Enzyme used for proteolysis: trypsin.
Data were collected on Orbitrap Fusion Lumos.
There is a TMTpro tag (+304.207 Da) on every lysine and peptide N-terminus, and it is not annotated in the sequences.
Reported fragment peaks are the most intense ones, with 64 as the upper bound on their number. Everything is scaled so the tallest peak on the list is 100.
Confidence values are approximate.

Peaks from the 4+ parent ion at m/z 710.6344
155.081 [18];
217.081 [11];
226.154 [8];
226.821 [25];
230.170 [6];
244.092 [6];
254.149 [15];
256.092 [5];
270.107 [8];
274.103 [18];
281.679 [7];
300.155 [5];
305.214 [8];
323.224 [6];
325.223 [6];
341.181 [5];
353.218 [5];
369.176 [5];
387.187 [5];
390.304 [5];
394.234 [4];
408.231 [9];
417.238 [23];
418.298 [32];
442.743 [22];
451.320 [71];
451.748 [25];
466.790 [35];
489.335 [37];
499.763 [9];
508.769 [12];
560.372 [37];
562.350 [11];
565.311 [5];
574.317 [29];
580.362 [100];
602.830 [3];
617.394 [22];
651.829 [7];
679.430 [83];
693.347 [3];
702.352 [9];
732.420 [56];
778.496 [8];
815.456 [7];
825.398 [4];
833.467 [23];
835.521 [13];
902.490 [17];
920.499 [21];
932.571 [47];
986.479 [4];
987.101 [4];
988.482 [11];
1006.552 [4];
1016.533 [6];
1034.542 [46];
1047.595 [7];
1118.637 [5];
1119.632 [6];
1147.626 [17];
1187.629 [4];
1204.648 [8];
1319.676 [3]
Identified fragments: 580.362 y2, 679.430 y3, 451.320 y1, 732.420 b5, 932.571 y6, 1034.542 b8, 560.372 b3, 489.335 b2, 466.790 y6²⁺, 418.298 b1, 833.467 b6, 617.394 b4, 920.499 b7, 155.081 int PG, 274.103 int GDT, 902.490 b7-H2O, 1147.626 b9, 254.149 int PGV, 835.521 y5, 217.081 int DT, 562.350 y2-H2O, 270.107 int DPG, 1204.648 b10, 778.496 y4, 305.214 cleaved tag, 815.456 b6-H2O, 1047.595 y7, 281.679 y2-H2O²⁺, 1119.632 a9, 1016.533 b8-H2O, 244.092 int AGD, 369.176 int DPGV, 1118.637 y8, 300.155 int LAD, 256.092 int GDT-H2O, 390.304 a1, 387.187 int LGDT, 353.218 int PGVV, 1187.629 b10-NH3, 1006.552 a8, 1319.676 b11
Proposed sequence: IAAGDTSNLGDTSTLADPGVVEK - confident
Precursor mass error: -0.8 ppm
Backbone bonds with an ion: 19 of 22
Measured neutral mass: 2838.508 Da
Residues the ladder does not order: T12-L15